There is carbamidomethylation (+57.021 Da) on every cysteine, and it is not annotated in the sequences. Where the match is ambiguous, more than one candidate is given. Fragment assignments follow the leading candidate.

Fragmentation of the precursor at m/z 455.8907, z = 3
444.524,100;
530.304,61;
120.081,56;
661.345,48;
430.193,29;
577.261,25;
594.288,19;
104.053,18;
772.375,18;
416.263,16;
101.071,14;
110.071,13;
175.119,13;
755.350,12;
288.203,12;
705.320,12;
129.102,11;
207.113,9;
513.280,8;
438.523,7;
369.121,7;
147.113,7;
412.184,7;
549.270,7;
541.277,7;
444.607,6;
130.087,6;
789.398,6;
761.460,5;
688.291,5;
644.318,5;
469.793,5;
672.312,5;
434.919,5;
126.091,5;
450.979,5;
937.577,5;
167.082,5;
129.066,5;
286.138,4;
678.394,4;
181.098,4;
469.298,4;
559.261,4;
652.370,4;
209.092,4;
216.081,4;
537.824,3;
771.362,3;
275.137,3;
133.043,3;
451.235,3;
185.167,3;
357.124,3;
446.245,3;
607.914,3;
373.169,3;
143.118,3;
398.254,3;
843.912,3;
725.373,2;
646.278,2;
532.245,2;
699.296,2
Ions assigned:
* 175.119 = y(1) +R
* 288.203 = y(2) +L
* 416.263 = y(3) +Q
* 530.304 = y(4) +N
* 661.345 = y(5) +M
* 789.398 = y(6) +Q
* 286.138 = b(2) +[Acetyl]-KD
* 373.169 = b(3) +S
* 430.193 = b(4) +G
* 577.261 = b(5) +F
* 705.320 = b(6) +Q
* 398.254 = y(3)-H2O
* 513.280 = y(4)-NH3
* 644.318 = y(5)-NH3
* 772.375 = y(6)-NH3
* 412.184 = b(4)-H2O
* 688.291 = b(6)-NH3
* 143.118 = a(1)
* 549.270 = a(5)
* 101.071 = imm. Q
* 104.053 = imm. M
* 120.081 = imm. F
Peptide: [Acetyl]-KDSGFQMNQLR
ID confidence: confident
Calculated mass: 1364.6507 Da
Error: -0.3 ppm
Intensity explained: 54%
Protein match: Serotransferrin (TF, P02787)
Protein positions: 122-132
Taxon: Homo sapiens
Measured neutral mass: 1364.650 Da
Residues whose order the peaks leave open: K1-D2

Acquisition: The sample is from Homo sapiens. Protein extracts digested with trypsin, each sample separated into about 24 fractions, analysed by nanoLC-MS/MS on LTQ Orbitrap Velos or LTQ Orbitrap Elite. Digestion protease: trypsin. The fragmentation method was HCD.